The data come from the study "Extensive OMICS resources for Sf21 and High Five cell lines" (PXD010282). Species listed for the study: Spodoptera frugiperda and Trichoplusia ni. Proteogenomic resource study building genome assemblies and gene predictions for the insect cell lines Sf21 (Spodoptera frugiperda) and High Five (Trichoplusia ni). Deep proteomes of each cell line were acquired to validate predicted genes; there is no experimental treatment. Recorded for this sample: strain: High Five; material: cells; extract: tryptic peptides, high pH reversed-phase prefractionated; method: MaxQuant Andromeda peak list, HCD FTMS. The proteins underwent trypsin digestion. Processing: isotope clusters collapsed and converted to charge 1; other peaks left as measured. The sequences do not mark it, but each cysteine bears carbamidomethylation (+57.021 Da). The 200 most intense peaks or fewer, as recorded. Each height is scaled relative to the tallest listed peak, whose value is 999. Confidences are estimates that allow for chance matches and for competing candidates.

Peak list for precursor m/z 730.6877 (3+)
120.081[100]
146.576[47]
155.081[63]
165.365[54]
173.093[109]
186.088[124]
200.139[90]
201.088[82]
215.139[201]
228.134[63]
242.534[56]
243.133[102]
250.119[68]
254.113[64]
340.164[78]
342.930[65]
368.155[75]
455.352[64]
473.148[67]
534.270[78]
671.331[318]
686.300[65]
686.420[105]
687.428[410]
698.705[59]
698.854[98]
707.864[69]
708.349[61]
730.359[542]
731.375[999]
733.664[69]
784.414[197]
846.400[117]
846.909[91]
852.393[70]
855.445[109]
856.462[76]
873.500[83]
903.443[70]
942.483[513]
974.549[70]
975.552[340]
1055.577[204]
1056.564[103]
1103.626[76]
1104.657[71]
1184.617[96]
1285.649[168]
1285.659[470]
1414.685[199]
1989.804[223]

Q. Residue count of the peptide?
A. 19 residues.

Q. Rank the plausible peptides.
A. EAANINYETELSALHEMVR (99%)

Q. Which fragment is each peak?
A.
173.09,a2
186.09,int. AN
200.14,int. NI-CO
201.09,b2
215.14,int. EL-CO
228.13,int. NI
243.13,int. EL
254.11,b3-H2O
368.16,b4-H2O
534.27,y4
671.33,y5
698.85,y12-H2O 2+
707.86,y12 2+
784.41,y6
846.40,y14 2+
846.91,y14 2+ 13C
855.45,y7
942.48,y8
1055.58,y9
1184.62,y10
1285.66,y11
1414.69,y12

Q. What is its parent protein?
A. non-specific serine/threonine protein kinase (LOC118277362, A0A9R0EWR4, Spodoptera frugiperda), residues 547 to 565; the same sequence is also encoded elsewhere (other genes: 2).